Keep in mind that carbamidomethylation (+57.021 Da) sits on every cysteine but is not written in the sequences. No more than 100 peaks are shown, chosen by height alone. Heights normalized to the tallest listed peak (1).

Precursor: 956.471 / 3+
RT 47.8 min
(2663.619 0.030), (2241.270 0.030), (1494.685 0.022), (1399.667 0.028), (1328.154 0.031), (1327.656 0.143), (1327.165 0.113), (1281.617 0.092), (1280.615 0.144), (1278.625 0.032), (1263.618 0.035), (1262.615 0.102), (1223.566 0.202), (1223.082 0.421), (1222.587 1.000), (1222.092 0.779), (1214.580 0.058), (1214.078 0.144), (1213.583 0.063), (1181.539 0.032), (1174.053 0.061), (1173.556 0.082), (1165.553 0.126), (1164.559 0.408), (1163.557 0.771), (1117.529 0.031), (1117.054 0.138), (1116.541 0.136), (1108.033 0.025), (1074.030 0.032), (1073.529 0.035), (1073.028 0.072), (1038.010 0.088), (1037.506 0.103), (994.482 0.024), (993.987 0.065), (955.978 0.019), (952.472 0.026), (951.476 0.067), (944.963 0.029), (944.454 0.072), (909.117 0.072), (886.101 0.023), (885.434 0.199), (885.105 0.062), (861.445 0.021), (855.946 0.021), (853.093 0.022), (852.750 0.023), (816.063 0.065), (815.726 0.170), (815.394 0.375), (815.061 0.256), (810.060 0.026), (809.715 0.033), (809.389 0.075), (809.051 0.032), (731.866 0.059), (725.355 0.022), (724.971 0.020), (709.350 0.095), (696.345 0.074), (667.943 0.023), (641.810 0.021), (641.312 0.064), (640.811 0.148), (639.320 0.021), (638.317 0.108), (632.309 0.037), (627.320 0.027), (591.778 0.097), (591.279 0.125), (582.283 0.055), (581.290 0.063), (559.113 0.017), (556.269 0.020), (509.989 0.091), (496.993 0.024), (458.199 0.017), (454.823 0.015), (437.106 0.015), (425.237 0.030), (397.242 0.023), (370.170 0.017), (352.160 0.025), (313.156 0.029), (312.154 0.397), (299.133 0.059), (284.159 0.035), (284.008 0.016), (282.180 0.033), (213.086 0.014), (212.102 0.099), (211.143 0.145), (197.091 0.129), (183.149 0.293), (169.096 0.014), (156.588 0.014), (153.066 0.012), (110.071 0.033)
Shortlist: {"(+42.01)-TAPLPNSASVSSSLNHVPDLEAGPSSYK": "firm"}
Mods: acetylation on the N-terminus
Formula: C124H195N33O45
Calculated mass: 2866.3985 Da
Cleavages seen: 16 of 27
Neutral mass: 2866.391 Da
Marked peaks:
immonium H	110.071
int AP	169.096
int PL-CO	183.149
b2-H2O	197.091
int PL	211.143
int PN	212.102
int PD	213.086
int APL	282.180
a3	284.159
int PNS	299.133
b3	312.154
b3+i	313.156
int PNSA	370.170
a4	397.242
b4	425.237
int PNSASV	556.269
y5	581.290
y11^2	582.283
y6	638.317
y6+i	639.320
y7	709.350
y25^3	852.750
y26^3	885.105
y18^2	944.454
y18^2+i	944.963
y9	951.476
y9+i	952.472
y19^2	993.987
y19^2+i	994.482
y20^2	1037.506
y20^2+i	1038.010
y21^2	1073.028
y21^2+i	1073.529
y21^2+2i	1074.030
y22-NH3^2	1108.033
y22^2	1116.541
y11	1163.557
y11+i	1164.559
y11+2i	1165.553
y23^2	1173.556
y23^2+i	1174.053
y24-NH3^2	1213.583
y24-NH3^2+i	1214.078
y24-NH3^2+2i	1214.580
y24^2	1222.092
y24^2+i	1222.587
y24^2+2i	1223.082
b13-H2O	1223.566
y12	1262.615
y12+i	1263.618
y25^2	1278.625
y26^2	1327.165
y26^2+i	1327.656
y26^2+2i	1328.154
y13	1399.667

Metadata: The analysed material came from Homo sapiens. Ions fragmented via HCD.